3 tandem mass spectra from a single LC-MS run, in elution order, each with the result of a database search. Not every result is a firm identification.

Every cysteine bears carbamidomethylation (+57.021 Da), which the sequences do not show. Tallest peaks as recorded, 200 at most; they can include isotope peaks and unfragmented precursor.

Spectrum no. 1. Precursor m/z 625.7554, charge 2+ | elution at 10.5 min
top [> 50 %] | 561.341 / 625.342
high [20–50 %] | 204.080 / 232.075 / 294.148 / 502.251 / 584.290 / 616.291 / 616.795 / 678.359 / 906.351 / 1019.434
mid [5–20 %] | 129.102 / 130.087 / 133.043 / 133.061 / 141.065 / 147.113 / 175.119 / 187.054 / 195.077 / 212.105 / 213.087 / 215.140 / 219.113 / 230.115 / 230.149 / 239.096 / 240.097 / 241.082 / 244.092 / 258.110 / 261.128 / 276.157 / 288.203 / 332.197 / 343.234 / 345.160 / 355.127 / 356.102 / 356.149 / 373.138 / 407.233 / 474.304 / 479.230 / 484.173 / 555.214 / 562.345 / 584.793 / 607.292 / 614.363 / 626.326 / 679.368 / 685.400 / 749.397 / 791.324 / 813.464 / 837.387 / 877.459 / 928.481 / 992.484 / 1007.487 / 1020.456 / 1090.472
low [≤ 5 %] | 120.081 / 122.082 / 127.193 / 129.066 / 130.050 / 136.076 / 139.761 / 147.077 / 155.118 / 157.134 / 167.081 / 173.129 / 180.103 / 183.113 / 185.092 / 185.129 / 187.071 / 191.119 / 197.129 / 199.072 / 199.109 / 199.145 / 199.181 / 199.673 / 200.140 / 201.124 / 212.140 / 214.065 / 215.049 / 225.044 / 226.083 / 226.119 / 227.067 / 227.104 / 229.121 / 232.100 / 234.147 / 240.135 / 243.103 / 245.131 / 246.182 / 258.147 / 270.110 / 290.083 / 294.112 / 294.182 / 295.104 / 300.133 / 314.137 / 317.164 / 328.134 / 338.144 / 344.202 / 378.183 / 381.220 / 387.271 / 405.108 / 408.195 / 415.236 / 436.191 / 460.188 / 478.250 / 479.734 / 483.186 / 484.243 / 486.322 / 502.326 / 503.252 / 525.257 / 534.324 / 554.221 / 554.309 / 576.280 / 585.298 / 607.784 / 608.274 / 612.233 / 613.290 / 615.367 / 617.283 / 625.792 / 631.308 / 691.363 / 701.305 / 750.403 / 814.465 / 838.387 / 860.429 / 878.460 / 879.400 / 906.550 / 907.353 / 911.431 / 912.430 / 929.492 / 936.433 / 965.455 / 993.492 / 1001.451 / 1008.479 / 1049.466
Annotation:
y1 147.113
y2 276.157
y4 502.251
y6 791.324
y7 906.351
y8 1019.434
y9 1090.472
b2 232.075
b3 345.160
b4 460.188
y1-H2O 129.102
y1-NH3 130.087
y2-H2O 258.147
y4-H2O 484.243
b2-H2O 214.065
a1 133.043
a2 204.080
a3 317.164
int. DCE 405.108
y4 M+1 503.252
y7 M+1 907.353
Possible sequences:
1. CAIDCEPEEK (toss-up)
2. CALDCEPEEK (toss-up)

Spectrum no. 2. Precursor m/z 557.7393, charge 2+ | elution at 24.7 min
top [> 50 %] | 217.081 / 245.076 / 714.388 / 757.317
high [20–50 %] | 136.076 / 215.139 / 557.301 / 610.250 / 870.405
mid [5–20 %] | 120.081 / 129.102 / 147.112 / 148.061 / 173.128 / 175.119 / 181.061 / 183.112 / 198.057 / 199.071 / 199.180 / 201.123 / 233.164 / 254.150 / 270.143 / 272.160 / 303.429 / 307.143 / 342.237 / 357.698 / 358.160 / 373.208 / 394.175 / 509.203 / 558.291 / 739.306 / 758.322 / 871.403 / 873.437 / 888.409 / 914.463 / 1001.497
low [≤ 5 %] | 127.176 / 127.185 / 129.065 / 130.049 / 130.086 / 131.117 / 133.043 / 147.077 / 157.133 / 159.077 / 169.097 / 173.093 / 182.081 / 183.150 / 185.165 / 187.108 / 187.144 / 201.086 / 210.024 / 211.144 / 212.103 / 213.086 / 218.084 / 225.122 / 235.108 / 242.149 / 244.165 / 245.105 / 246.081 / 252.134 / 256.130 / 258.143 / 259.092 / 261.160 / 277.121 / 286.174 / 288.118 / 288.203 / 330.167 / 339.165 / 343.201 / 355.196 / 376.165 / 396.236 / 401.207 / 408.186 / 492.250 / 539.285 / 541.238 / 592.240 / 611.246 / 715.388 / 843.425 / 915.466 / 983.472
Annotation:
y1 147.112
y2 307.143
y3 394.175
y4 509.203
y5 610.250
y6 757.317
y7 870.405
b2 245.076
b3 358.160
y1-H2O 129.102
y1-NH3 130.086
y3-H2O 376.165
y5-H2O 592.240
y6-H2O 739.306
a2 217.081
a3 330.167
int. LF-CO 233.164
int. LF 261.160
Imm-F 120.081
Imm-C(cam) 133.043
a2 M+1 218.084
b2 M+1 246.081
y6 M+1 758.322
y7 M+1 871.403
Possible sequences:
1. DELFTDSCK (near certain)
Intensity explained: 45%

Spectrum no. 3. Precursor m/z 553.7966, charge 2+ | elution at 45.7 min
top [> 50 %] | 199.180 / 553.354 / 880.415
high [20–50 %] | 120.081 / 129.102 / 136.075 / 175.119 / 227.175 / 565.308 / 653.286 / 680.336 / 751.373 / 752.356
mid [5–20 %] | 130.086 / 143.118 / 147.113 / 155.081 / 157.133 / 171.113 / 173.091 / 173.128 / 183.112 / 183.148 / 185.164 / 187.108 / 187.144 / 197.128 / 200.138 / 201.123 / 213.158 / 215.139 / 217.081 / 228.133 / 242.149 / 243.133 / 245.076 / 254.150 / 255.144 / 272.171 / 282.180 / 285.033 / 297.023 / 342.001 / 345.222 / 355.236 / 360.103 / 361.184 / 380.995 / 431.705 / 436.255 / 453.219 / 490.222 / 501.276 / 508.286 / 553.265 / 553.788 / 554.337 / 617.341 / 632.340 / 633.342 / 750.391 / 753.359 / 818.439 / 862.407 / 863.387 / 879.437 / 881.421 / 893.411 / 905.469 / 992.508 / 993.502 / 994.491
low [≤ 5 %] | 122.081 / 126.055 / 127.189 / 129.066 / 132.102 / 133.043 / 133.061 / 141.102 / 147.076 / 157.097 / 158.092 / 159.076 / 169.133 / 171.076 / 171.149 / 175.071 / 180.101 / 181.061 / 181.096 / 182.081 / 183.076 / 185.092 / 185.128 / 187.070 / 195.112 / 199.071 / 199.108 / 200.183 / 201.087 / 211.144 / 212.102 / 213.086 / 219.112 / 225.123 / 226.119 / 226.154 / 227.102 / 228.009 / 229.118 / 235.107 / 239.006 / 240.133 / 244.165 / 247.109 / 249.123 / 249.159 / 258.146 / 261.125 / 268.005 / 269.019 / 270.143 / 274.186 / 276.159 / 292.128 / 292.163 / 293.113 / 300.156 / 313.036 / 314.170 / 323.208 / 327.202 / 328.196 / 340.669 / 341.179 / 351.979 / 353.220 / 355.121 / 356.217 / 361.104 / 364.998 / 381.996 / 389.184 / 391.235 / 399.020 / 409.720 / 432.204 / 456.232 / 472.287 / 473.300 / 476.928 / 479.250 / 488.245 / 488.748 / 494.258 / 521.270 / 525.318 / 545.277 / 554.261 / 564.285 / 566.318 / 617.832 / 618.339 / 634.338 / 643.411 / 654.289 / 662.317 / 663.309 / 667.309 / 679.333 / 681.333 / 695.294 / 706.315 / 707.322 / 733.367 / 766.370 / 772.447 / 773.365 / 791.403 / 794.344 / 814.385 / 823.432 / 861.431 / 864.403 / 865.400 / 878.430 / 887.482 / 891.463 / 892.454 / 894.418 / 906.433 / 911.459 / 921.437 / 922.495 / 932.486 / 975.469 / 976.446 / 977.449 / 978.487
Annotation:
y1 175.119
y2 274.186
y3 345.222
y4 508.286
y5 565.308
y6 680.336
y6++ 340.669
y7 751.373
y8 880.415
y9 993.502
b2 227.175
b3 356.217
y1-NH3 158.092
y3-NH3 328.196
y6-NH3 663.309
y8-H2O 862.407
y8-NH3 863.387
y8-H2O++ 431.705
y9-H2O++ 488.245
a2 199.180
precursor-NH3++ 545.277
int. AV-CO 143.118
int. AN[Deamidated]-CO 159.076
int. AV 171.113
int. EA-CO 173.091
int. EA-H2O 183.076
int. AN[Deamidated] 187.070
int. EA 201.087
int. LE-CO 215.139
int. LE-H2O 225.123
int. YA 235.107
int. LE 243.133
int. GYA 292.128
int. LEA 314.170
Imm-Y 136.075
a2 M+1 200.183
y8-H2O++ M+1 432.204
y9-H2O++ M+1 488.748
y6 M+1 681.333
y8 M+1 881.421
Possible sequences:
1. LLEAN[Deamidated]GYAVR (near certain)
Intensity explained: 40%

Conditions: The proteins underwent trypsin digestion. Fragmentation: HCD.